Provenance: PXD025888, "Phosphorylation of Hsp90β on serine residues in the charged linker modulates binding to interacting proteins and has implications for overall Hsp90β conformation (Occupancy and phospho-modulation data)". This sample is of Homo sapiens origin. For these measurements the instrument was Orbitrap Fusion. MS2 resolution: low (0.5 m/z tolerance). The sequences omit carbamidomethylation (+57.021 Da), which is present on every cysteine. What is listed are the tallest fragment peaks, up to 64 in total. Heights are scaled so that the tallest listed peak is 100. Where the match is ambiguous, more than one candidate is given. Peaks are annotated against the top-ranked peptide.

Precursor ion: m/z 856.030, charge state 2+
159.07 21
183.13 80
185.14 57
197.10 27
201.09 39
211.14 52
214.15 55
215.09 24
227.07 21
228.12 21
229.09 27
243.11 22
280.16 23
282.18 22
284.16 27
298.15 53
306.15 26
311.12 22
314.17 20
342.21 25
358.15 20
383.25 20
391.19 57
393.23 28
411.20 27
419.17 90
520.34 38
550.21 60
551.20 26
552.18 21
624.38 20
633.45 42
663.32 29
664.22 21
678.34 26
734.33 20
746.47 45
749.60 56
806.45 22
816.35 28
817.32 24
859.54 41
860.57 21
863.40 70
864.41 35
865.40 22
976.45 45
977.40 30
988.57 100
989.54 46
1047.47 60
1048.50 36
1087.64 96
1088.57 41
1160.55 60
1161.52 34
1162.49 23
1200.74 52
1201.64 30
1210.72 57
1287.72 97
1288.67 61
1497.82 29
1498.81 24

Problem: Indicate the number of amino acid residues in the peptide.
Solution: Length: 15 residues.

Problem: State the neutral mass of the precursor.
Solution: 1710.045 Da = 2 × (m/z − 1.00728).

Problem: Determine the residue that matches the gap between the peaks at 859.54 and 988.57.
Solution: Measured gap 129.03 versus residue mass 129.04: a match to glutamate (E).

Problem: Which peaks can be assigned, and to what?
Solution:
m/z 185.14: y1
m/z 284.16: y2
m/z 383.25: y3
m/z 520.34: y4
m/z 633.45: y5
m/z 746.47: y6
m/z 859.54: y7
m/z 988.57: y8
m/z 1087.64: y9
m/z 1200.74: y10
m/z 1287.72: y11
m/z 1497.82: y13
m/z 749.60: y13++
m/z 806.45: y14++
m/z 214.15: b2
m/z 311.12: b3
m/z 624.38: b6
m/z 197.10: b2-NH3
m/z 860.57: y7 isotope
m/z 989.54: y8 isotope
m/z 1088.57: y9 isotope
m/z 1201.64: y10 isotope
m/z 1288.67: y11 isotope
m/z 1498.81: y13 isotope

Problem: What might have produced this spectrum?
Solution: VNPLSLVEIILHVVR(+10) (confidence 0.99)

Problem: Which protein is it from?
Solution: 26S proteasome non-ATPase regulatory subunit 13 (PSMD13, Q9UNM6), residues 71 to 85.

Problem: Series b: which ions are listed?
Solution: b2, b3 and b6.

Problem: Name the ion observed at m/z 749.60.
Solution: The peak at m/z 749.60 is assigned to y13++, which represents the last 13 residues (PLSLVEIILHVVR), charge 2+.

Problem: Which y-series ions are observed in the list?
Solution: y1, y2, y3, y4, y5, y6, y7, y8, y9, y10, y11, y13 and y14.